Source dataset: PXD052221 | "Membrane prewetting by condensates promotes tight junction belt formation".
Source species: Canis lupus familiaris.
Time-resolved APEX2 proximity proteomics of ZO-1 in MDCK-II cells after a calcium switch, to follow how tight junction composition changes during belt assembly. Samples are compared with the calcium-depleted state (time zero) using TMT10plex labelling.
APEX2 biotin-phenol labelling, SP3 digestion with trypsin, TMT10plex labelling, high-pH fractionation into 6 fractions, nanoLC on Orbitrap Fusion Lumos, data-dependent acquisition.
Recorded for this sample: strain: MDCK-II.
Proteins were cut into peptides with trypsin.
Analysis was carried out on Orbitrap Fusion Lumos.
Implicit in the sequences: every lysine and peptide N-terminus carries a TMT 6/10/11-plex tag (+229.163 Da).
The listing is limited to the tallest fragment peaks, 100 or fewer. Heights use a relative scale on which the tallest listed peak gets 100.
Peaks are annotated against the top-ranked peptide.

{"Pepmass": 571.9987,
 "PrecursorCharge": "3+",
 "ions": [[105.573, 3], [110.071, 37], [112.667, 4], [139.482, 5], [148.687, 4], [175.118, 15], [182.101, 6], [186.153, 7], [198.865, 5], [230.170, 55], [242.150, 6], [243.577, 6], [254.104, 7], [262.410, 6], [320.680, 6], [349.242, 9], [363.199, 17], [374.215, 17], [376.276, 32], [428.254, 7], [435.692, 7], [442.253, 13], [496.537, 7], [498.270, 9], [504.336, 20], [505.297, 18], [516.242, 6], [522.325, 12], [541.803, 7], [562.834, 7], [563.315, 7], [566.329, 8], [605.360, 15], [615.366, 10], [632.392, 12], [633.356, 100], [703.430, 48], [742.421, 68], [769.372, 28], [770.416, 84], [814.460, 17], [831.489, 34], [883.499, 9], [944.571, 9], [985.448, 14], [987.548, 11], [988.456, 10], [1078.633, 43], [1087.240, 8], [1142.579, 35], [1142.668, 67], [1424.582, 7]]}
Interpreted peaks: 110.071 (immonium H) | 230.170 (cleaved tag) | 242.150 (IQ internal) | 349.242 (a1) | 376.276 (y1) | 442.253 (b5(2+)) | 504.336 (y2) | 505.297 (b2) | 541.803 (b7(2+)) | 566.329 (prec-NH3(3+)) | 615.366 (y3-NH3) | 632.392 (y3) | 633.356 (b3) | 703.430 (y4) | 742.421 (a4) | 770.416 (b4) | 814.460 (y5-NH3) | 831.489 (y5) | 883.499 (b5) | 944.571 (y6)
Assignment: FQQHIQAQQK (confidence 99%)
PTMs: only the fixed ones
Calculated monoisotopic mass: 1712.9728 Da
Mass error: +0.9 ppm
Intensity explained: 59%
Order not fixed by the main ion series: F1-Q2